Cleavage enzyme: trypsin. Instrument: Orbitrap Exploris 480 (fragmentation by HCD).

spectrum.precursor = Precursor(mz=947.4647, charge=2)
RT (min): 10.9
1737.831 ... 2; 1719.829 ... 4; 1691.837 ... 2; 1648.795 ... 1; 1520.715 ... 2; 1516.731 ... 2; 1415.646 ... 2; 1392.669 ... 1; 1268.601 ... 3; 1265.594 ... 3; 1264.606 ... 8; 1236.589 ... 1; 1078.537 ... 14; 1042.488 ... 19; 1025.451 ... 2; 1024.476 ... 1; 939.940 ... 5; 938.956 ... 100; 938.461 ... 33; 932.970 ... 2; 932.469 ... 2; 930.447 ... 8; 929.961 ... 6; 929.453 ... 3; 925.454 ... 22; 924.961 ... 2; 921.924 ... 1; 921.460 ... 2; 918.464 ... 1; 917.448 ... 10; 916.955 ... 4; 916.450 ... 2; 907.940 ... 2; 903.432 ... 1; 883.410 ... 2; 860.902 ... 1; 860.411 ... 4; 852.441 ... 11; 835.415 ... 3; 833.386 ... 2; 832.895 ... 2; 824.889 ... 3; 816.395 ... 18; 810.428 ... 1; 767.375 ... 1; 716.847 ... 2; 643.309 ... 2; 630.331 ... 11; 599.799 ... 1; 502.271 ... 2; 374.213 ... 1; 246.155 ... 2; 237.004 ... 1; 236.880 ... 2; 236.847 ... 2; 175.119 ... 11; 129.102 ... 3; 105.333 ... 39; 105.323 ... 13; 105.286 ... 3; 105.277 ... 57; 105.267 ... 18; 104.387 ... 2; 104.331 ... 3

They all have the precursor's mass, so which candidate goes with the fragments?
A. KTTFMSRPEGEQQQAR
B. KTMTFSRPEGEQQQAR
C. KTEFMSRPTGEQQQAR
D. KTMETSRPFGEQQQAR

B = KTMTFSRPEGEQQQAR.

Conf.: 99%
Fragment assignments: 175.12 = y1 | 246.16 = y2 | 374.21 = y3 | 502.27 = y4 | 599.80 = y10(2+) | 630.33 = y5 | 643.31 = y11(2+) | 716.85 = y12(2+) | 767.38 = y13(2+) | 816.40 = y7 | 824.89 = b14(2+) | 832.90 = y14(2+) | 835.42 = b7-17 | 852.44 = b7 | 860.41 = b15(2+) | 883.41 = y15(2+) | 932.47 = b8-17 | 938.46 = prec-18(2+) | 938.96 = prec-17(2+) | 1024.48 = y9-18 | 1025.45 = y9-17 | 1042.49 = y9 | 1078.54 = b9 | 1264.61 = b11 | 1268.60 = y11-17 | 1392.67 = b12 | 1415.65 = y12-17 | 1516.73 = y13-17 | 1520.72 = b13 | 1648.80 = b14 | 1719.83 = b15